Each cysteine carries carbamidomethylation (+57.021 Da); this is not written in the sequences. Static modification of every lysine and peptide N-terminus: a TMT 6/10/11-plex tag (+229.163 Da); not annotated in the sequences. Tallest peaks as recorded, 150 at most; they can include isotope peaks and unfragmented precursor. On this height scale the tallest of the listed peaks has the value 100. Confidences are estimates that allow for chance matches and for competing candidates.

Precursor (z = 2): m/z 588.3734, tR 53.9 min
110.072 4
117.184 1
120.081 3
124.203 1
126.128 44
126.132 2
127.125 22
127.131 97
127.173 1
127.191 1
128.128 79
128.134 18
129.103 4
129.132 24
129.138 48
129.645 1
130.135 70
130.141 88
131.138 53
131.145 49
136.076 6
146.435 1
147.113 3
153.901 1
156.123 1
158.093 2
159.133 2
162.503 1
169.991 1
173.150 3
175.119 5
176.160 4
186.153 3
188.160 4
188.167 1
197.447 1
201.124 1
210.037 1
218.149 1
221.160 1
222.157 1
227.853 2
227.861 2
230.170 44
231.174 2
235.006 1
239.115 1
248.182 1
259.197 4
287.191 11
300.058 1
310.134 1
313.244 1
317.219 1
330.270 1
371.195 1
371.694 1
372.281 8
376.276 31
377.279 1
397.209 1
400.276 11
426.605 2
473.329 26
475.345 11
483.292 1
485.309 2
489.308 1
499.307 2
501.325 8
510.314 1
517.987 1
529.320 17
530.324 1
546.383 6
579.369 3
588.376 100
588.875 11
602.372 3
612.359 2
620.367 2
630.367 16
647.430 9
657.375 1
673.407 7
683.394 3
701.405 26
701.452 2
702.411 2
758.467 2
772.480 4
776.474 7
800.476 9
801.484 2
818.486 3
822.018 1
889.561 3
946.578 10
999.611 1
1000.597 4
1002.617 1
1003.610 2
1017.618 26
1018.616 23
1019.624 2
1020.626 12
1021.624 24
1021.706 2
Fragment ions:
126.13 → tag reporter
126.13 → tag reporter
127.13 → tag reporter
127.13 → tag reporter
128.13 → tag reporter
128.13 → tag reporter
129.13 → tag reporter
129.14 → tag reporter
130.14 → tag reporter
130.14 → tag reporter
131.14 → tag reporter
131.15 → tag reporter
230.17 → cleaved tag
231.17 → cleaved tag M+1
259.20 → a1
287.19 → b1
372.28 → a2
376.28 → y1
377.28 → y1 M+1
400.28 → b2
475.35 → y2
501.33 → a3
529.32 → b3
530.32 → b3 M+1
546.38 → y3
579.37 → precursor-18(2+)
588.38 → precursor(2+)
588.88 → precursor(2+) M+1
602.37 → a4
612.36 → b4-18
630.37 → b4
647.43 → y4
673.41 → a5
683.39 → b5-18
701.41 → b5
702.41 → b5 M+1
758.47 → y5-18
772.48 → a6
776.47 → y5
800.48 → b6
801.48 → b6 M+1
889.56 → y6
Proposed sequence: GLETAVK
Estimated confidence: 0.99
Mods: only the fixed ones | Calculated mass: 1174.7327 Da | Mass error: -0.4 ppm | Bond coverage: 6 of 6 | Taxon: Drosophila melanogaster | Neutral mass: 1174.732 Da

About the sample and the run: The sample material stems from Drosophila melanogaster. Conditions of this sample: extract: iPOND streptavidin pull-down of EdU-labelled nascent chromatin; multiplexed conditions: EdU pulse and thymidine chase replicates. Protein digestion was performed with trypsin. The fragments were produced by HCD.